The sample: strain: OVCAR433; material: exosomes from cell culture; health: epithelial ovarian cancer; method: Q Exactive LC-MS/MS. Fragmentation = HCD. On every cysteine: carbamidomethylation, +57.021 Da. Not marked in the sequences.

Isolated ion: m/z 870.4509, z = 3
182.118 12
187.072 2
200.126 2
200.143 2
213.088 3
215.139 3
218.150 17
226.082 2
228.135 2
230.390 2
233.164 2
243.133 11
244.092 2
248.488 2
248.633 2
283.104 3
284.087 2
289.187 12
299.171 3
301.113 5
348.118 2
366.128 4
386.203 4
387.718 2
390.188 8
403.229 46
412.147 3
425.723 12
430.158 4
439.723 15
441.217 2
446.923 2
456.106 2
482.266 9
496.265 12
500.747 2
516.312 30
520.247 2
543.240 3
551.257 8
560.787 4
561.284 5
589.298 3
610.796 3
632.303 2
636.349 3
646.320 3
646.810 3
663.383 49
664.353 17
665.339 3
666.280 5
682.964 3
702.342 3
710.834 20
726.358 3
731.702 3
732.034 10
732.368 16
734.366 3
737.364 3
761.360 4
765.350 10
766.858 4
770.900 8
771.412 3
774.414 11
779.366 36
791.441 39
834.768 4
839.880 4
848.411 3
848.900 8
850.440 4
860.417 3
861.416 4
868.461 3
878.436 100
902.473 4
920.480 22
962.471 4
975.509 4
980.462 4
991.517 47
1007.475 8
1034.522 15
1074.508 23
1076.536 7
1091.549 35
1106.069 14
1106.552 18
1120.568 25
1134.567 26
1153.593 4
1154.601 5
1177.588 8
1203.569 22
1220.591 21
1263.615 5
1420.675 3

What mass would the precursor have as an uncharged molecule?
Take the m/z, subtract 1.00728, multiply what remains by 3, and you get 2608.331 Da.

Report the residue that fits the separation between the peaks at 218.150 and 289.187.
Peak-to-peak difference 71.037; matches alanine (A), residue mass 71.037.

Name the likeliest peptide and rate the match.
QVRLGEHN[Deamidated]IEVLEGNEQFINAAK
Confidence: 95%

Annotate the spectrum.
218.150 (y2), 289.187 (y3), 403.229 (y4), 516.312 (y5), 663.383 (y6), 791.441 (y7), 920.480 (y8), 1034.522 (y9), 1091.549 (y10), 1220.591 (y11), 610.796 (y11^2+), 228.135 (b2), 1177.588 (b10), 589.298 (b10^2+), 386.203 (y4-NH3), 774.414 (y7-NH3), 902.473 (y8-H2O), 1074.508 (y10-NH3), 1203.569 (y11-NH3), 200.143 (a2), 283.104 (int EGN-H2O), 299.171 (int INA), 301.113 (int EGN), 430.158 (int EGNE)